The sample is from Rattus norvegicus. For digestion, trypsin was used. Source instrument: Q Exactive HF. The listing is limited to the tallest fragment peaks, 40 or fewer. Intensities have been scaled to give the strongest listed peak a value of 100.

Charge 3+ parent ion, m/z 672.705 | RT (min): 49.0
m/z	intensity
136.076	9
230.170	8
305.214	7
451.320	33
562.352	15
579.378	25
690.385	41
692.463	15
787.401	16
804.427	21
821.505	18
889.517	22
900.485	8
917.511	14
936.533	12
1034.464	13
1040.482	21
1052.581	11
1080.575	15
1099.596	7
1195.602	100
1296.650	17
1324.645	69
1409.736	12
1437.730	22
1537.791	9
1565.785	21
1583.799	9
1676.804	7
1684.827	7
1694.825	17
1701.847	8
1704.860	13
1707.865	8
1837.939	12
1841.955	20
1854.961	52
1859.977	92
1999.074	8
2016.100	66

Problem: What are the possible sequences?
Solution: [+304.2071]-RNDNIYDELQK[+304.2071]
Reliability: 0.99
Alternative assignments: n/a

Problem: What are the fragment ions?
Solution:
1195.602 → b7
1324.645 → b8
2016.100 → p
690.385 → b3
451.320 → y1
579.378 → y2
889.517 → a5
1437.730 → b9
1565.785 → b10
804.427 → b4
821.505 → y4
1296.650 → a8
787.401 → b4-NH3
692.463 → y3
562.352 → y2-NH3
1080.575 → b6
917.511 → b5
936.533 → y5
1409.736 → a9
1052.581 → a6
136.076 → imm(Y)
1537.791 → y10-H2O
900.485 → b5-NH3
1099.596 → y6
305.214 → cleaved tag

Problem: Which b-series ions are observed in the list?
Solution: b3, b4, b5, b6, b7, b8, b9 and b10.

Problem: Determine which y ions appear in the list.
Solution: y1, y2, y3, y4, y5 and y6.